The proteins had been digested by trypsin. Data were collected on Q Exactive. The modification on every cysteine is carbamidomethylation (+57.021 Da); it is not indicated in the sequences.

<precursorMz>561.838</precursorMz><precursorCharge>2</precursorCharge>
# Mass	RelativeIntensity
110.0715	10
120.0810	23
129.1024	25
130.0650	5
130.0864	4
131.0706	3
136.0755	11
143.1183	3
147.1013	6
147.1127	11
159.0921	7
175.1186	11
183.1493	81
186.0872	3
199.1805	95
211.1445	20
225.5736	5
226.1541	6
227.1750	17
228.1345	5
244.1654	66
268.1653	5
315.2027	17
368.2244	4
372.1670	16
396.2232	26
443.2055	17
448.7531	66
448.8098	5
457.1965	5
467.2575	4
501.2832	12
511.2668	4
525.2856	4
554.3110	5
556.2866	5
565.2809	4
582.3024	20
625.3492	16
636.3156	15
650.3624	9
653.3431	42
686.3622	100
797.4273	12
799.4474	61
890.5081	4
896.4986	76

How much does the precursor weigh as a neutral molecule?
(m/z − 1.00728) × 2 = 1121.661 Da.

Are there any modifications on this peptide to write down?
No modification to report.

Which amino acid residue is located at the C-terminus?
K (lysine).

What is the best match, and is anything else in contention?
IIPLGQWAPK
Chance of being right: 0.99

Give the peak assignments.
686.3622 → y6
199.1805 → a2
183.1493 → internal IP-CO
896.4986 → y8
244.1654 → y2
448.7531 → y8²⁺
799.4474 → y7
653.3431 → internal PLGQWA
396.2232 → internal PLGQ
129.1024 → y1-H2O
211.1445 → internal IP
582.3024 → internal PLGQW
315.2027 → y3
443.2055 → internal GQWA
227.1750 → b2
372.1670 → internal GQW
501.2832 → y4
147.1127 → y1
159.0921 → immonium W
226.1541 → y2-H2O
268.1653 → internal PLG
130.0864 → y1-NH3
186.0872 → internal GQ

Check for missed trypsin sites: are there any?
No, none.

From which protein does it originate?
Uncharacterized protein (A0A3Q7FGU8), residues 275 to 284.

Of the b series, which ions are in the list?
b2.

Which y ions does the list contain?
y1, y2, y3, y4, y6, y7 and y8.